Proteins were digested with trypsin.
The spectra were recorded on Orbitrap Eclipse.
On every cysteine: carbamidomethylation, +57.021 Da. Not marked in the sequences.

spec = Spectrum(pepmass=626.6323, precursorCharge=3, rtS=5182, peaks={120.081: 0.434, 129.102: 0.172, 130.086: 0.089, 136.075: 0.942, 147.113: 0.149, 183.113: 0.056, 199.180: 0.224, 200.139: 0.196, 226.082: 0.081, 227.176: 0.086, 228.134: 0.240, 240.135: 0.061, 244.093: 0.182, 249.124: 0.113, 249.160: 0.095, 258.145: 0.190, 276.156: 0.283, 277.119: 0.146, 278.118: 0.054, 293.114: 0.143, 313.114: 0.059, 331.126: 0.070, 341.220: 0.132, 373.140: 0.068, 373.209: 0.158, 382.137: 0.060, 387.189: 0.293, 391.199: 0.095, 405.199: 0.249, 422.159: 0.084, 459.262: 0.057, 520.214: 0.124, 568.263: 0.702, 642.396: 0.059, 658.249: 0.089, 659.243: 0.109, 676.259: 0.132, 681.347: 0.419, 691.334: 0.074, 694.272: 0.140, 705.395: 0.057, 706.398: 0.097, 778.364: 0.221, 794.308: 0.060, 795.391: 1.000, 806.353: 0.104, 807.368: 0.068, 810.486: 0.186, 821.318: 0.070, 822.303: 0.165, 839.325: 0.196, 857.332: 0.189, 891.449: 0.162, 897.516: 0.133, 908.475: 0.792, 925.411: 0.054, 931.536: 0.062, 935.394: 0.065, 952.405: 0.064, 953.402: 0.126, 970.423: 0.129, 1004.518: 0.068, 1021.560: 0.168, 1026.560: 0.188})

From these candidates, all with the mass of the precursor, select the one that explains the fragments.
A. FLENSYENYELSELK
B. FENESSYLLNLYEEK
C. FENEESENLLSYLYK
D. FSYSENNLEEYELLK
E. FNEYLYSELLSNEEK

B, namely FENESSYLLNLYEEK. How many b and y ions match? 1 for A, 12 for B, 3 for C, 1 for D and 3 for E.

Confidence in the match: 99%
Ion assignments: imm. F 120.081, y1-H2O+ 129.102, y1-NH3+ 130.086, imm. Y 136.075, y1+ 147.113, int(LL-CO) 199.180, int(LN-CO) 200.139, int(EN-H2O) 226.082, int(LL) 227.176, int(LN) 228.134, int(EN) 244.093, a2+ 249.124, y2-H2O+ 258.145, y2+ 276.156, b2+ 277.119, int(YE) 293.114, int(NES-H2O) 313.114, int(NES) 331.126, int(LLN) 341.220, y3-H2O+ 387.189, int(NLY) 391.199, y3+ 405.199, int(YEE) 422.159, y4+ 568.263, b6-H2O+ 676.259, y5+ 681.347, b6+ 694.272, y6-NH3+ 778.364, y6+ 795.391, b7-H2O+ 839.325, b7+ 857.332, y7-NH3+ 891.449, y7+ 908.475, b8-H2O+ 952.405, b8+ 970.423, y8+ 1021.560